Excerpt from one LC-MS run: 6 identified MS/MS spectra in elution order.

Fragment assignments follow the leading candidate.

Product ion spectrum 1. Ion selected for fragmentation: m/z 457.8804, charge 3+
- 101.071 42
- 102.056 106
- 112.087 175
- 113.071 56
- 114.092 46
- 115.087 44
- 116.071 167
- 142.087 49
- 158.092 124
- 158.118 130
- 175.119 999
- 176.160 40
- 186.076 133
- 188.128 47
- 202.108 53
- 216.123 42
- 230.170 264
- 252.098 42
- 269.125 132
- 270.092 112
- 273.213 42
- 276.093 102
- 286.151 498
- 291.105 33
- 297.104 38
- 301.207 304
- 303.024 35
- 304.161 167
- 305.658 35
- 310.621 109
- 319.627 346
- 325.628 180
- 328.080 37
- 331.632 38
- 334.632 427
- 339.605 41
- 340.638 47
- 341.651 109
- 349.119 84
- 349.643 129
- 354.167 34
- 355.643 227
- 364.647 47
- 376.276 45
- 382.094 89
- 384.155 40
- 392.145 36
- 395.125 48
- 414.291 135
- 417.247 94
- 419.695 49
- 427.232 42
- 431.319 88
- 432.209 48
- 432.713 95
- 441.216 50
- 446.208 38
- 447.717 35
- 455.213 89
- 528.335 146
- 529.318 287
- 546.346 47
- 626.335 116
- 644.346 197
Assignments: y1 = 175.119, y2 = 304.161, y6++ = 364.647, b1 = 301.207, b2 = 414.291, b3 = 529.318, b4 = 644.346, y1-NH3 = 158.092, y2-H2O = 286.151, y6-H2O++ = 355.643, b4-H2O = 626.335, a1 = 273.213, imm. E = 102.056, imm. R-NH3 = 112.087, tag ion = 230.170
Rank 1: (+229.16)-ALDDVSAEER + a calcium ion in place of two protons (+37.947 Da) (site open) (0.90)

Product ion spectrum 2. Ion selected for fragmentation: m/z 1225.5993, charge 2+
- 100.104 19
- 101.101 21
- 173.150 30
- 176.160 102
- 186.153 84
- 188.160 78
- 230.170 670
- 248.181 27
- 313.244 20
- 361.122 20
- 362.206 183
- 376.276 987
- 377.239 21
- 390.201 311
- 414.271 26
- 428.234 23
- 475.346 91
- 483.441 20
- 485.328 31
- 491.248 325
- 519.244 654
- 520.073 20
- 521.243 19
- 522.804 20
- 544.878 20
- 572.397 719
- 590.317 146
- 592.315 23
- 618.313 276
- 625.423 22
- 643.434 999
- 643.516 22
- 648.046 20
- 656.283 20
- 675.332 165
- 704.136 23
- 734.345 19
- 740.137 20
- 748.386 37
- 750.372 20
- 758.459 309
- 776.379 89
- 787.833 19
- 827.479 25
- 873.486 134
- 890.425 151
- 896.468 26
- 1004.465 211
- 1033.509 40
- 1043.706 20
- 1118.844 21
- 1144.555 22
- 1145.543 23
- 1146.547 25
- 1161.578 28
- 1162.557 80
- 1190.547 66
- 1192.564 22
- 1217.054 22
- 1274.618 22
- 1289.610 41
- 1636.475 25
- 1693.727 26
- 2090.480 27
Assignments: y1 = 376.276, y2 = 475.346, y3 = 572.397, y4 = 643.434, y5 = 758.459, y6 = 873.486, y7 = 1033.509, y8 = 1161.578, b1 = 390.201, b2 = 519.244, b3 = 618.313, b4 = 675.332, b5 = 776.379, b6 = 890.425, b7 = 1004.465, b8 = 1190.547, b9 = 1289.610, y4-H2O = 625.423, y8-NH3 = 1144.555, a1 = 362.206, a2 = 491.248, a3 = 590.317, a5 = 748.386, a8 = 1162.557, tag ion = 230.170
Rank 1: (+229.16)-C(+57.02)EVGTNNWVQC(+57.02)N(+0.98)DAPVK(+229.16) (0.99)
Modifications: a TMT 6/10/11-plex tag on the N-terminus, carbamidomethylation on C1, carbamidomethylation on C11, deamidation on N12 and a TMT 6/10/11-plex tag on K17; Molecular formula: C98[13C]8H166N26[15N]2O34S2; Error: +2.8 ppm

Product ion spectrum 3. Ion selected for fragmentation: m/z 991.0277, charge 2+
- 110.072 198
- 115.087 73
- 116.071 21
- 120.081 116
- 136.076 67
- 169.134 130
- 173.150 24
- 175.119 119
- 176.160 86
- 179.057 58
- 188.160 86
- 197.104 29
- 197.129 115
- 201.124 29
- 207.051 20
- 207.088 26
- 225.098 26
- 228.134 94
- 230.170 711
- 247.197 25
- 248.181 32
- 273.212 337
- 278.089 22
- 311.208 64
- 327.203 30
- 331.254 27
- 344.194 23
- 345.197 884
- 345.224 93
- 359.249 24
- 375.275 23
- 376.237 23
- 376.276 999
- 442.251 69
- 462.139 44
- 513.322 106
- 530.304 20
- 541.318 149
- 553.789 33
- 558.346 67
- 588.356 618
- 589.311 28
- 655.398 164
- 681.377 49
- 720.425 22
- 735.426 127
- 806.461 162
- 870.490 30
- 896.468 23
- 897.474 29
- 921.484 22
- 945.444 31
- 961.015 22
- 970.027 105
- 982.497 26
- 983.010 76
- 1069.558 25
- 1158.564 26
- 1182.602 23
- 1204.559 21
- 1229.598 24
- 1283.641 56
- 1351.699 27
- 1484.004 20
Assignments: y1 = 376.276, y3 = 588.356, y4 = 735.426, y5 = 806.461, y6 = 921.484, b1 = 345.197, b2 = 442.251, b3 = 541.318, y1-NH3 = 359.249, b6-NH3 = 896.468, b8-NH3 = 1158.564, b9-NH3 = 1229.598, a3 = 513.322, int PV-CO = 169.134, int PV = 197.129, imm. F = 120.081, tag ion = 230.170
Rank 1: (+229.16)-DPVRTN(+0.98)FDAFPDK(+229.16) (0.90)
Modifications: a TMT 6/10/11-plex tag on the N-terminus, deamidation on N6 and a TMT 6/10/11-plex tag on K13; Molecular formula: C84[13C]8H139N19[15N]2O27; Error: +2.5 ppm

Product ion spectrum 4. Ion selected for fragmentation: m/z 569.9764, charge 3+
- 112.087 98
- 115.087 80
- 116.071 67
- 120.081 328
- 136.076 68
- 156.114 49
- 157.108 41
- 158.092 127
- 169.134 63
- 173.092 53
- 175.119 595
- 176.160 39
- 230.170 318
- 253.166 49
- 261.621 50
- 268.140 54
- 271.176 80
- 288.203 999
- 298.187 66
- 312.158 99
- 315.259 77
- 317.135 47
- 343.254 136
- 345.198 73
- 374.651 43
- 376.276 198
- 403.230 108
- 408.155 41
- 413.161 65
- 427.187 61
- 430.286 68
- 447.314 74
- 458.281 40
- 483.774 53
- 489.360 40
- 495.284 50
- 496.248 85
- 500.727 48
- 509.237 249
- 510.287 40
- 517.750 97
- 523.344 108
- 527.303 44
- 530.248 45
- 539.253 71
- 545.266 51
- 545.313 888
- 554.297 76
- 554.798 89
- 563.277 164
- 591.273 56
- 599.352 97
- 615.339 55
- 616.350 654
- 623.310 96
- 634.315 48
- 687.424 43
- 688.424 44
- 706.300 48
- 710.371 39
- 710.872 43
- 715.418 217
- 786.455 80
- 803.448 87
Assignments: y1 = 175.119, y2 = 288.203, y3 = 427.187, y5 = 623.310, y5++ = 312.158, b1 = 343.254, b2 = 430.286, b3 = 545.313, b4 = 616.350, b5 = 715.418, b6 = 786.455, y1-H2O = 157.108, y1-NH3 = 158.092, y2-NH3 = 271.176, b3-H2O = 527.303, a1 = 315.259, a5 = 687.424, imm. R-NH3 = 112.087, tag ion = 230.170
Rank 1: (+229.16)-ISDAVAALDPVDLR plus an aluminium ion in place of three protons (+23.958 Da), site not determined (0.90)

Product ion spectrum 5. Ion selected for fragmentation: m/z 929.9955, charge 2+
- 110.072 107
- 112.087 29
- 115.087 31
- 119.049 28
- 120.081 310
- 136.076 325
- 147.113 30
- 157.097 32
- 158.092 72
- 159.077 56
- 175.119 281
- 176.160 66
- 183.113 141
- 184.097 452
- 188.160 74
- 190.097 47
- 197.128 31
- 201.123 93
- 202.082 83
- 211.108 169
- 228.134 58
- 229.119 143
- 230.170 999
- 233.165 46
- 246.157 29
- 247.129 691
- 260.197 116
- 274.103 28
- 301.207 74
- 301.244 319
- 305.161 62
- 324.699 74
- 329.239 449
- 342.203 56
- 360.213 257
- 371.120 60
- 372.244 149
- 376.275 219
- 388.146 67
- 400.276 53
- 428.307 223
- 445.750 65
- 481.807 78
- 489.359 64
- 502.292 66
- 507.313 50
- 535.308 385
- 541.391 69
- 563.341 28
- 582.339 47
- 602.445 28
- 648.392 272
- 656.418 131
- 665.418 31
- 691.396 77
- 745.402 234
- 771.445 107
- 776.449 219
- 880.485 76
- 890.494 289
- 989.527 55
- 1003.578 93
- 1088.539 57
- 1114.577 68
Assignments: y1 = 175.119, y4 = 582.339, y5 = 745.402, y7 = 1088.539, b1 = 329.239, b2 = 428.307, b3 = 541.391, b4 = 656.418, b5 = 771.445, b7 = 1114.577, y1-NH3 = 158.092, y2-NH3 = 305.161, a1 = 301.244, imm. R-NH3 = 112.087, imm. F = 120.081, imm. Y = 136.076, tag ion = 230.170
Rank 1: (+229.16)-VVLDDK(+100.02)DYFLFR (0.90)
Modifications: a TMT 6/10/11-plex tag on the N-terminus and succinylation on K6; Molecular formula: C85[13C]4H132N17[15N]O25; Error: +2.6 ppm

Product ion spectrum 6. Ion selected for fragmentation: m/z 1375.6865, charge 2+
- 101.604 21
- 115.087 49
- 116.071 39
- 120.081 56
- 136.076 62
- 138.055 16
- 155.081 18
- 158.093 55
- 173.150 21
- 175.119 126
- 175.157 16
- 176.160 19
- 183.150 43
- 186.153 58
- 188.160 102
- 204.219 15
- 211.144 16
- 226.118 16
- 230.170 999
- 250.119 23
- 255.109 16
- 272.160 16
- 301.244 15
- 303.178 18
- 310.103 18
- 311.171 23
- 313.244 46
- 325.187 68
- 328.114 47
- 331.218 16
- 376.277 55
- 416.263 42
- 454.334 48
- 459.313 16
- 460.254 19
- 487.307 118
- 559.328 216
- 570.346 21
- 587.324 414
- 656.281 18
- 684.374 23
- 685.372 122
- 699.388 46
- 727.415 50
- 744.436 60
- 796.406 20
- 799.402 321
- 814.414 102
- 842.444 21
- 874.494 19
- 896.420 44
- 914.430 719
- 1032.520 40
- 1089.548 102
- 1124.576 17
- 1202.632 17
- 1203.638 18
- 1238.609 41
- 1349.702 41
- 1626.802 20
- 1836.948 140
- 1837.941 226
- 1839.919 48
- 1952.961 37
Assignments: y1 = 175.119, y3 = 303.178, y4 = 416.263, y8 = 744.436, y11 = 1032.520, y12 = 1089.548, y13 = 1202.632, y14 = 1349.702, y16 = 1626.802, y18 = 1836.948, b2 = 587.324, b3 = 684.374, b4 = 799.402, b5 = 914.430, b7 = 1124.576, b8 = 1238.609, y1-NH3 = 158.093, y8-NH3 = 727.415, b5-H2O = 896.420, a1 = 331.218, a2 = 559.328, int PL-CO = 183.150, int PL = 211.144, int GLT = 272.160, int PLN = 325.187, int PDD = 328.114, imm. F = 120.081, imm. Y = 136.076, tag ion = 230.170, y13 13C = 1203.638, y18 13C = 1837.941
Rank 1: (+229.16)-EK(+100.02)PDDPLNYFIGGC(+57.02)AGGLTLGAR (0.90)
Modifications: a TMT 6/10/11-plex tag on the N-terminus, succinylation on K2 and carbamidomethylation on C14; Molecular formula: C118[13C]4H189N30[15N]O39S; Error: +0.0 ppm

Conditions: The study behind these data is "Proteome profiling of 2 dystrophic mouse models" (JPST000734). The sample analysed here came from Mus musculus. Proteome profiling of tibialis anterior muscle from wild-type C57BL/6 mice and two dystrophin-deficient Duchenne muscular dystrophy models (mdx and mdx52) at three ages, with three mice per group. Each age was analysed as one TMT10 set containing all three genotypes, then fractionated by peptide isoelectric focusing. Sample conditions: strain: C57BL/6 background; material: tibialis anterior muscle; health: mixed: healthy and Duchenne muscular dystrophy models; multiplexed genotypes: wild type, mdx, mdx52 (3 mice each); fraction: IEF fraction 08. enzyme=trypsin. Peptides were fragmented with HCD and the spectra were recorded on Q Exactive.